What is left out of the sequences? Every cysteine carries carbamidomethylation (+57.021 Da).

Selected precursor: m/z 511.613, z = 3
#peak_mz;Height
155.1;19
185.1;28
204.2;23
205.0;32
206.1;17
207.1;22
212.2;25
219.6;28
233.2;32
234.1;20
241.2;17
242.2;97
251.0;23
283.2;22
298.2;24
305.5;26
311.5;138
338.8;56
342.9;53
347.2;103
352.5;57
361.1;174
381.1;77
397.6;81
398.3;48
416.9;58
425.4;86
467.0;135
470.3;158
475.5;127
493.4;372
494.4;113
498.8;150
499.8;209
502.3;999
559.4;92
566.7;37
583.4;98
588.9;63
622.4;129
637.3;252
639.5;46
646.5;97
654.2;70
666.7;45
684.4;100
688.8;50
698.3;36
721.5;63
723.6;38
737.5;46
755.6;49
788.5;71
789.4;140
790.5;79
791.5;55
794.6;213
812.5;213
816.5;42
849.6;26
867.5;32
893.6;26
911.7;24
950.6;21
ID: NK(+8.01)DQQVGATILDSK(+8.01)
Confidence: 0.99
Elemental formula: C51[13C]12H109N15[15N]4O24
Calculated monoisotopic mass: 1531.8177 Da
Bonds covered: 9 of 13
Protein match: Penicillin binding protein 2 (pbpB, A0A0H3KCS5)
Residues: 355-368
Neutral mass: 1531.817 Da
Order taken from the database: N1-Q5
Peak identities: 155.1: y1, 233.2: b2-H2O, 242.2: y2, 311.5: b5(2+), 361.1: b6(2+), 425.4: b8(2+), 467.0: b9-H2O(2+), 470.3: y4, 583.4: y5, 588.9: b11(2+), 622.4: b5, 637.3: b12-H2O(2+), 646.5: b12(2+), 684.4: y6, 721.5: b6, 755.6: y7, 812.5: y8, 849.6: b8, 893.6: y9-H2O, 911.7: y9, 950.6: b9

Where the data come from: Organism(s): Staphylococcus aureus subsp. aureus str. Newman. The sample: strain: Newman; material: cells; medium: chemically defined medium without methionine; treatment: methionine addition after methionine deprivation; dose: 10 mM methionine. The digestion used trypsin. Fragment tolerance: 0.5 m/z.